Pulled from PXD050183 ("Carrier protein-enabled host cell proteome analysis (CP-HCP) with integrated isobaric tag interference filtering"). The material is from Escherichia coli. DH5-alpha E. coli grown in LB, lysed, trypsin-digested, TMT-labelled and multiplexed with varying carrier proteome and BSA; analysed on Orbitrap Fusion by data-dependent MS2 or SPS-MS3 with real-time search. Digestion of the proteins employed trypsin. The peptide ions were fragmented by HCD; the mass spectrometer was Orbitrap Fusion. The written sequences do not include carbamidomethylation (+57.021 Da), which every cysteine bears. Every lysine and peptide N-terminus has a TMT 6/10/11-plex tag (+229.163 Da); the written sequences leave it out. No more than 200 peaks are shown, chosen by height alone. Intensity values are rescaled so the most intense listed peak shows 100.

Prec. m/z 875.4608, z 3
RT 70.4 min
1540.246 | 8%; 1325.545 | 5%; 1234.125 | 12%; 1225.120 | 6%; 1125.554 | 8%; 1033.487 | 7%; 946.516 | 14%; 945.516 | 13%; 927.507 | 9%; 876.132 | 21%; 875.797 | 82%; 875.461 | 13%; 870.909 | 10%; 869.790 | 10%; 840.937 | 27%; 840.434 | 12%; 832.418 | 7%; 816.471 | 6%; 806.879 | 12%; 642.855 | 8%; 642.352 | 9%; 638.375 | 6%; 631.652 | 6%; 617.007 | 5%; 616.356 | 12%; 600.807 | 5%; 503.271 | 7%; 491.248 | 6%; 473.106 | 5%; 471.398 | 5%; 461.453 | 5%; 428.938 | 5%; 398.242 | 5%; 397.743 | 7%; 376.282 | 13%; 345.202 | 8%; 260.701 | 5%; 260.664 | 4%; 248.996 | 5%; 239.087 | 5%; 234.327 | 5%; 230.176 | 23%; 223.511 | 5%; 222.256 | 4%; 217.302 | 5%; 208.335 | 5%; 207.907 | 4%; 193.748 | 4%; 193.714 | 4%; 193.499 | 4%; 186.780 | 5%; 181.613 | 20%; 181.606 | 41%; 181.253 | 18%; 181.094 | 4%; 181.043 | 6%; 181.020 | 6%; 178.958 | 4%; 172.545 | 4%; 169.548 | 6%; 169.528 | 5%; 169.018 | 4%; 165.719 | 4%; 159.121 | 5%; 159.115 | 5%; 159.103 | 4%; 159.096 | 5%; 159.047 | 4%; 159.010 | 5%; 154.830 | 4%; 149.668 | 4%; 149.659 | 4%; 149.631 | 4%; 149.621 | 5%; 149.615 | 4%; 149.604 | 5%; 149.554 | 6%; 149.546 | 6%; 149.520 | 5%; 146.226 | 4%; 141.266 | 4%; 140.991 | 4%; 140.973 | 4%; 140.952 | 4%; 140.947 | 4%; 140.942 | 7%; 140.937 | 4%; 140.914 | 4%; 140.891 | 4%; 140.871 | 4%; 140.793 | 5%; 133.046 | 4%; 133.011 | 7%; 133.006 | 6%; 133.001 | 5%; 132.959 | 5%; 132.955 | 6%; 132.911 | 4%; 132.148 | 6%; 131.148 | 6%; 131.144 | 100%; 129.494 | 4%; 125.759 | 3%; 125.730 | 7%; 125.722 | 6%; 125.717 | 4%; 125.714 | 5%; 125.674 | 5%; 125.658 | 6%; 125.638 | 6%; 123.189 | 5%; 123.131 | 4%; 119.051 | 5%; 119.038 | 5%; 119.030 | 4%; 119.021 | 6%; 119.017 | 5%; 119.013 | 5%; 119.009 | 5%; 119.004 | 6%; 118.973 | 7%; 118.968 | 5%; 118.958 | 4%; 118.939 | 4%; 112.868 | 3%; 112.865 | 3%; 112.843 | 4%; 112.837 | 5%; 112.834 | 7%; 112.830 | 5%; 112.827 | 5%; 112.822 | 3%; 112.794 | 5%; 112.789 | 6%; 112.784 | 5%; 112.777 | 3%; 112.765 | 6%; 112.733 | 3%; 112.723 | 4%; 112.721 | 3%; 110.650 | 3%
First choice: DGTLISEPPSDFQVDRFDK
Confidence: 99%
Modified residues: only the fixed ones; Formula: C111[13C]8H184N26[15N]2O38; Backbone bonds with an ion: 9 of 18; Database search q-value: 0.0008; Protein's organism: Escherichia coli; Measured neutral mass: 2623.361 Da
Ion assignments:
m/z 376.28: y1 +K
m/z 638.38: y3 +FD
m/z 397.74: y4++ +R
m/z 642.35: y8++
m/z 840.43: y12++
m/z 345.20: b1 +D
m/z 503.27: b3 +GT
m/z 616.36: b4 +L
m/z 816.47: b6 +IS
m/z 945.52: b7 +E
m/z 927.51: b7-H2O
m/z 869.79: precursor-NH3+++
m/z 875.46: precursor+++
m/z 131.14: tag reporter
m/z 131.15: tag reporter
m/z 132.15: tag reporter iso1
m/z 398.24: y4++ iso1
m/z 642.86: y8++ iso1
m/z 946.52: b7 iso1